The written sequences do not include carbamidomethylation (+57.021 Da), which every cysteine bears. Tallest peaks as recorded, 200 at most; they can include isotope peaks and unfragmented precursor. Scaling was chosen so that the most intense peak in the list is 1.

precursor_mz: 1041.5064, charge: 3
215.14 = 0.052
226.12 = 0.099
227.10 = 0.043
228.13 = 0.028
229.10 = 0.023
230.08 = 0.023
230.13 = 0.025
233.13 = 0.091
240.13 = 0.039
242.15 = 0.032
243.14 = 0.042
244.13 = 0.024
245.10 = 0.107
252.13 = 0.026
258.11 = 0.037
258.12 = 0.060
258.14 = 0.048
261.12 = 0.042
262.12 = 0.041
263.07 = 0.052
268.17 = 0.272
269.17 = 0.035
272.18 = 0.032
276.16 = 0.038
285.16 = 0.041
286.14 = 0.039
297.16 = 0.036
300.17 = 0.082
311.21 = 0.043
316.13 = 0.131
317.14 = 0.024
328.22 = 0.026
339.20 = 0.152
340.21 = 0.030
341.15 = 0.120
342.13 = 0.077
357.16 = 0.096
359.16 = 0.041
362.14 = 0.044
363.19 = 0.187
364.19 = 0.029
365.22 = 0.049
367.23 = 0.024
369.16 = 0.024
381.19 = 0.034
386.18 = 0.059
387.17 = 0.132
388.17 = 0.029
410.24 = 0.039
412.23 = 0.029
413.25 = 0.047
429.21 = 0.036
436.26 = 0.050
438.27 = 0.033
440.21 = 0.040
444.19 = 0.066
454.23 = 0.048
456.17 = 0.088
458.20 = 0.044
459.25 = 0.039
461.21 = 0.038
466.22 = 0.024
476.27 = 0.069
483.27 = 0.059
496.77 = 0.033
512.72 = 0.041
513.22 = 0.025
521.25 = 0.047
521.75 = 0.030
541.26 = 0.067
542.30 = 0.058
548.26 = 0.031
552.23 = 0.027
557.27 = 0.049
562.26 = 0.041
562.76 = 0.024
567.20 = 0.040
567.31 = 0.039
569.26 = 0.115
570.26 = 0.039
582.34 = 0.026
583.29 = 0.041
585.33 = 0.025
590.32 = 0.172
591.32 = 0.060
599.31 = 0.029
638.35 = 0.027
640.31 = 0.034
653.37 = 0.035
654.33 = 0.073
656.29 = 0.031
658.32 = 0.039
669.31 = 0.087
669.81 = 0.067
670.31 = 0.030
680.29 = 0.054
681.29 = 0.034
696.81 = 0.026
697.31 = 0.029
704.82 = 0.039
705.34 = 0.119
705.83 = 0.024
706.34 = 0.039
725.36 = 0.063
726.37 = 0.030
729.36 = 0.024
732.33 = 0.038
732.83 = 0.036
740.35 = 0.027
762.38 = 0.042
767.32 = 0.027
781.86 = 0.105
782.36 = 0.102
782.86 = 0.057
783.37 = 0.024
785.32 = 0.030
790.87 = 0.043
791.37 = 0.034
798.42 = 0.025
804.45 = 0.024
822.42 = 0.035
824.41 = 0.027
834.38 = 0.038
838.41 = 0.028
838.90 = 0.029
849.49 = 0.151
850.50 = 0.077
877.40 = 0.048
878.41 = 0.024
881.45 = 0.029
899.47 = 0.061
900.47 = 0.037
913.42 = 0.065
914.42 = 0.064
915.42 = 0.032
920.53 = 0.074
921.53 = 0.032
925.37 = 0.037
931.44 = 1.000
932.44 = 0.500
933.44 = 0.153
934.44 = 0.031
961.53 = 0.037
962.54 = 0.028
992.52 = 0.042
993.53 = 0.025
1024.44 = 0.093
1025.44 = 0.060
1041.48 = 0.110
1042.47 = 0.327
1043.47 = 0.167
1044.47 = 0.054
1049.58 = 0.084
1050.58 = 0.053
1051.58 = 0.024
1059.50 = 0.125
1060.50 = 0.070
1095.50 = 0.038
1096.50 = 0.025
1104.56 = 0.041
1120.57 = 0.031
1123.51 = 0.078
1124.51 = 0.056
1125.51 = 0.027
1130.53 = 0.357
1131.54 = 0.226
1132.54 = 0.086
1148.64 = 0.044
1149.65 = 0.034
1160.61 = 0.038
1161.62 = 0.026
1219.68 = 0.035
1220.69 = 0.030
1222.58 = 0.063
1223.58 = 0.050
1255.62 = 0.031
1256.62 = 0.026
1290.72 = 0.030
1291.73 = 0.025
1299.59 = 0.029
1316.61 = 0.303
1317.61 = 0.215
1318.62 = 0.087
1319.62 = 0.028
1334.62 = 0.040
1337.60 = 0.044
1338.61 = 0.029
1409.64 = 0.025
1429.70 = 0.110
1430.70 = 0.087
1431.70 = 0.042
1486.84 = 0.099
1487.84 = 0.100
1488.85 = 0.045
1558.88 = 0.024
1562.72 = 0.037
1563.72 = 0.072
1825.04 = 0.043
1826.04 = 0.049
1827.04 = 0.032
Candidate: VANKEGYDM[+15.9949]VVDAATLLWAQPEDNLSEK
Probability correct: 99%
Other candidates: none in contention
Theoretical neutral mass: 3121.4914 Da | Matched intensity: 57% | Cleavages seen: 24 of 27 | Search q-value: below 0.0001 | Source protein: Chaperone protein skp (VSAL_I2418, B6EK48) | Position in protein: 138-165 | Neutral mass: 3121.497 Da | Residues the ladder does not order: V1-N3, E27-K28
Peaks accounted for:
mz,ion
276.16,y2 +EK
363.19,y3 +S
476.27,y4 +L
590.32,y5 +N
705.34,y6 +D
834.38,y7 +E
931.44,y8 +P
466.22,y8^2+
1059.50,y9 +Q
1130.53,y10 +A
1316.61,y11 +W
1429.70,y12 +L
822.42,y14^2+ +TL
285.16,b3 +VAN
413.25,b4 +K
542.30,b5 +E
599.31,b6 +G
762.38,b7 +Y
877.40,b8 +D
1024.44,b9 +M[+15.9949]
512.72,b9^2+
1123.51,b10 +V
562.26,b10^2+
1222.58,b11 +V
1337.60,b12 +D
669.31,b12^2+
704.82,b13^2+ +A
740.35,b14^2+ +A
790.87,b15^2+ +T
258.14,y2-H2O
459.25,y4-NH3
230.13,y4-NH3^2+
913.42,y8-H2O
521.25,y9-H2O^2+
1299.59,y11-NH3
1562.72,b15-H2O
781.86,b15-H2O^2+
838.41,b16-H2O^2+
215.14,TL internal
226.12,QP internal
227.10,PE internal
228.13,NL internal
230.08,DN internal
243.14,NK internal
244.13,AAT internal
258.11,DAA internal
258.12,WA internal
263.07,DM[+15.9949] internal
272.18,LW-CO internal
286.14,VDA internal
297.16,AQP internal
300.17,LW internal
328.22,TLL internal
342.13,PED internal
359.16,DAAT internal
362.14,DM[+15.9949]V internal
386.18,WAQ internal
456.17,PEDN internal
461.21,DM[+15.9949]VV internal
569.26,PEDNL internal
656.29,PEDNLS internal
364.19,y3 iso1
513.22,b9^2+ iso1
521.75,y9-H2O^2+ iso1
562.76,b10^2+ iso1
570.26,PEDNL internal iso1
591.32,y5 iso1
669.81,b12^2+ iso1
670.31,b12^2+ iso2
706.34,y6 iso1
782.36,b15-H2O^2+ iso1
782.86,b15-H2O^2+ iso2
783.37,b15-H2O^2+ iso3
791.37,b15^2+ iso1
838.90,b16-H2O^2+ iso1
878.41,b8 iso1
932.44,y8 iso1
933.44,y8 iso2
934.44,y8 iso3
1025.44,b9 iso1
1060.50,y9 iso1
1124.51,b10 iso1
1125.51,b10 iso2
1131.54,y10 iso1
1132.54,y10 iso2
1223.58,b11 iso1
1317.61,y11 iso1
1318.62,y11 iso2
1319.62,y11 iso3
1338.61,b12 iso1
1430.70,y12 iso1
1431.70,y12 iso2

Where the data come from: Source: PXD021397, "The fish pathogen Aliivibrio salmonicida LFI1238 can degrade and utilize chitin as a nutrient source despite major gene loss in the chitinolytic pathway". Taxonomy: Aliivibrio salmonicida LFI1238. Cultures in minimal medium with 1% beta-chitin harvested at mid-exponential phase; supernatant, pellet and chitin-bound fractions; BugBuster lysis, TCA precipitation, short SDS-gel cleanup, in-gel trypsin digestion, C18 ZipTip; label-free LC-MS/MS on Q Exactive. Sample details: strain: LFI1238; medium: minimal medium with 1% beta-chitin as sole carbon source; time: mid-exponential phase. The proteins were cleaved with trypsin. Instrument: Q Exactive; fragmentation: HCD.